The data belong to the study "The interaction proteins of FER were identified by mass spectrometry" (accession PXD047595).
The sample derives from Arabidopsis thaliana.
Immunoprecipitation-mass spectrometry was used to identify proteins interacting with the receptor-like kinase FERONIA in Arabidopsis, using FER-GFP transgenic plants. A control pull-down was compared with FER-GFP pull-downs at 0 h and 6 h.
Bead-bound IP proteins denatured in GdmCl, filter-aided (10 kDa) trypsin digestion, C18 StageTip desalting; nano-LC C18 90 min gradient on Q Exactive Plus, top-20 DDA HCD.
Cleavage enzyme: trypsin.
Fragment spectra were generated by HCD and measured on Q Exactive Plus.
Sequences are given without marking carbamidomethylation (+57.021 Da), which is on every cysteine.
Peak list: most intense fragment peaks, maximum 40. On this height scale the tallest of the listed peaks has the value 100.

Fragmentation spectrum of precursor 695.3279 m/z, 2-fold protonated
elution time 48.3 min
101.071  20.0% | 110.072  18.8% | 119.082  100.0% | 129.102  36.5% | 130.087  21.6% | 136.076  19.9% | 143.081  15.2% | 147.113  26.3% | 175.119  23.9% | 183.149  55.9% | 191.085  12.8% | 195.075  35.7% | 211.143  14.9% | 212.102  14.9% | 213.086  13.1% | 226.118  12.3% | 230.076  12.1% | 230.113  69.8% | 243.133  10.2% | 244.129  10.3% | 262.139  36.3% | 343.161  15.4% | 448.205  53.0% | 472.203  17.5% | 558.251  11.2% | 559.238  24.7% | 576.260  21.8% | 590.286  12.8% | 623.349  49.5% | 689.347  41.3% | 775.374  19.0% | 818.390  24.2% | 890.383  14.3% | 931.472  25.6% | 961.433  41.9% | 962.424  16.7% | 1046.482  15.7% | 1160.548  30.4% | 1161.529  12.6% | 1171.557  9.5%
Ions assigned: 147.113 y1 | 262.139 y2 | 448.205 y4 | 576.260 y5 | 689.347 y6 | 818.390 y7 | 931.472 y8 | 1160.548 y10 | 230.113 b2 | 129.102 y1-H2O | 130.087 y1-NH3 | 244.129 y2-H2O | 558.251 y5-H2O | 559.238 y5-NH3 | 212.102 b2-H2O | 213.086 b2-NH3 | 230.076 ND internal | 243.133 LE internal | 343.161 NDL internal | 472.203 NDLE internal | 101.071 imm(Q)
Candidate: TQNDLELQGEDK
Match confidence: very strong
PTMs: none
Formula: C56H92N16O25
Calculated mass: 1388.6420 Da
Share of listed intensity explained: 52%
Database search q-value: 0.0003
Observed mass: 1388.641 Da
Order not shown by the fragments: T1-Q2, N3-D4, G9-E10